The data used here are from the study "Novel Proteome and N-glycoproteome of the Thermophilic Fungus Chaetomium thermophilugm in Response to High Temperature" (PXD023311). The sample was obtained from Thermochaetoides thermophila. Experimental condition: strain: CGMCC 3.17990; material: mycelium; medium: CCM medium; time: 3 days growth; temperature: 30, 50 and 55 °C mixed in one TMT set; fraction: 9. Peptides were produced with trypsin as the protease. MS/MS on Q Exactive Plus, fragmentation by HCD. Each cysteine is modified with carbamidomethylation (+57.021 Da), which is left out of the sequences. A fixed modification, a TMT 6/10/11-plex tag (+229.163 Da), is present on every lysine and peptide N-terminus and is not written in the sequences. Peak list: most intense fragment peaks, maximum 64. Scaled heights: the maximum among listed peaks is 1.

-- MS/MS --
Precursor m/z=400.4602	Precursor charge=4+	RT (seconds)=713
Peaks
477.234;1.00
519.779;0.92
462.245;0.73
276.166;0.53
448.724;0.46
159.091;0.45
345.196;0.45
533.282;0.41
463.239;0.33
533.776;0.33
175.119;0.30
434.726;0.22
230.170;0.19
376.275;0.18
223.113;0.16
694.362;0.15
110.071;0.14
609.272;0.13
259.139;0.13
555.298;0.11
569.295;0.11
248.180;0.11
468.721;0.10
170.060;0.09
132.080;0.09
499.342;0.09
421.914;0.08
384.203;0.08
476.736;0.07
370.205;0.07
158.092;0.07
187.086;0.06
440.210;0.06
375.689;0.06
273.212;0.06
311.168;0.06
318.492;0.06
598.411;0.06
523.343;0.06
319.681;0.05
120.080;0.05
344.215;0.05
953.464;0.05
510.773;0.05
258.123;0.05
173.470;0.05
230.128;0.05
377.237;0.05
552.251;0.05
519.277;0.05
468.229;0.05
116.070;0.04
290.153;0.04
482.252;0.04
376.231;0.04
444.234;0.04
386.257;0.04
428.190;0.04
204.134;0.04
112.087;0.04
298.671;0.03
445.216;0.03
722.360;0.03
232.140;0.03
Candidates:
- DHREEGLAWTR - 0.99
PTMs: only the fixed ones | Elemental formula: C66[13C]4H108N21[15N]O21 | Error: -2.9 ppm | Bonds covered: 10 of 10 | From protein: Uncharacterized protein (CTHT_0014760, G0S1T6) | Residues: 441-451 | Organism: Chaetomium thermophilum | Neutral mass: 1597.812 Da | Stretches of unproven order: none
What each peak is: 110.071 [imm(H)], 112.087 [imm(R-NH3)], 158.092 [y1-NH3], 159.091 [imm(W)], 175.119 [y1], 223.113 [y3-NH3 2+], 230.128 [internal AW-CO], 230.170 [intact tag], 258.123 [internal AW], 259.139 [y2-NH3], 276.166 [y2], 311.168 [b3-NH3 2+], 318.492 [b6 3+], 319.681 [b3 2+], 345.196 [b1], 375.689 [b4-NH3 2+], 384.203 [b4 2+], 440.210 [b5-NH3 2+], 444.234 [y3-H2O], 445.216 [y3-NH3], 448.724 [b5 2+], 462.245 [y3], 468.229 [b6-H2O 2+], 468.721 [b6-NH3 2+], 477.234 [b6 2+], 482.252 [b2], 533.282 [y4], 533.776 [b7 2+], 552.251 [internal HREE], 569.295 [b8 2+], 953.464 [b6]